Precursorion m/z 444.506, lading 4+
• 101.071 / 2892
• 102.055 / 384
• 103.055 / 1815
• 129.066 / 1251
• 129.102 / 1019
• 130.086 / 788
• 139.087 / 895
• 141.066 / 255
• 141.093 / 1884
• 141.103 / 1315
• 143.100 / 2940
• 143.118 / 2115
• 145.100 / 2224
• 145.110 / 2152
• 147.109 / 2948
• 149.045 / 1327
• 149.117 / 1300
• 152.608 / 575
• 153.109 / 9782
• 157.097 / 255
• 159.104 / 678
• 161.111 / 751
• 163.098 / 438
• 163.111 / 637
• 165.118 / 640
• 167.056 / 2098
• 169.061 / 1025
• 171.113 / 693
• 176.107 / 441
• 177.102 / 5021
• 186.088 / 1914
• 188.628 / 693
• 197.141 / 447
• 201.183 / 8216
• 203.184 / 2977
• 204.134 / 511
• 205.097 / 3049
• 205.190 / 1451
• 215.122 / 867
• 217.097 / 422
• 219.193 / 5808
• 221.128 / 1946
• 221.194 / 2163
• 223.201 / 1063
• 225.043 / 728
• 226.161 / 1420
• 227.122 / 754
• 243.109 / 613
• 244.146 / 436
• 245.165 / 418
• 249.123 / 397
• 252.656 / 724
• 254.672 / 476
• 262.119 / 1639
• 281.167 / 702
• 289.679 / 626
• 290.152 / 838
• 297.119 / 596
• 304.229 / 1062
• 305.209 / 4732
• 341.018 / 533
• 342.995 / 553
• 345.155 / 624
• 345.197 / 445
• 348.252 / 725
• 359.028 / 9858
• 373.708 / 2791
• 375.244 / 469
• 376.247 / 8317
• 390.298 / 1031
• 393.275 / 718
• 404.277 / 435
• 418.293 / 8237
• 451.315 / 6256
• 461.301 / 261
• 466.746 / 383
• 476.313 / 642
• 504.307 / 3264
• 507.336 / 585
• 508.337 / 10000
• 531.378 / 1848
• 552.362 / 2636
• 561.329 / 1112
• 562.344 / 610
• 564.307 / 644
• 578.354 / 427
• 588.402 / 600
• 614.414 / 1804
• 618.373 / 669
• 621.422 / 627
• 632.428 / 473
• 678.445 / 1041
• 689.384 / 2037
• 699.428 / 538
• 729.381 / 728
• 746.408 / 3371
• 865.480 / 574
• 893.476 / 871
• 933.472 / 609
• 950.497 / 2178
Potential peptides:
  (itraq8)-AQGQGFGFGLGK(itraq8) (0.99)
PTMs: an iTRAQ 8-plex tag on the N-terminus and an iTRAQ 8-plex tag on K12 | Cleavages seen: 11 of 11 | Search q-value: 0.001 | Precursor neutral mass: 1773.995 Da
Peak labels: 101.07 imm Q, 226.16 y1++, 243.11 internal GQG, 254.67 y2++, 262.12 internal GFG, 305.21 cleaved tag, 348.25 a1+, 376.25 b1+, 451.32 y1+, 476.31 a2+, 504.31 b2+, 508.34 y2+, 561.33 b3+, 621.42 y3+, 678.45 y4+, 689.38 b4+, 729.38 b5-NH3+, 746.41 b5+, 865.48 a6+, 893.48 b6+, 933.47 b7-NH3+, 950.50 b7+

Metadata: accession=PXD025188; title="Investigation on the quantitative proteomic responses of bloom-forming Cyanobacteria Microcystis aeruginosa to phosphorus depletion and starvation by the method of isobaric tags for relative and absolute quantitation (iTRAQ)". The sample under study is from Microcystis aeruginosa. Recorded for this sample: strain: FACHB-905; material: cells; medium: BG-11 with varied phosphorus; time: 7 days; mixed conditions: phosphorus 5.4 mg/L (2 replicates), 0.054 mg/L (3 replicates), 0 mg/L (3 replicates); fraction: SCX fraction 7. The protease here was trypsin. The instrument was Q Exactive HF, and the fragmentation method was HCD.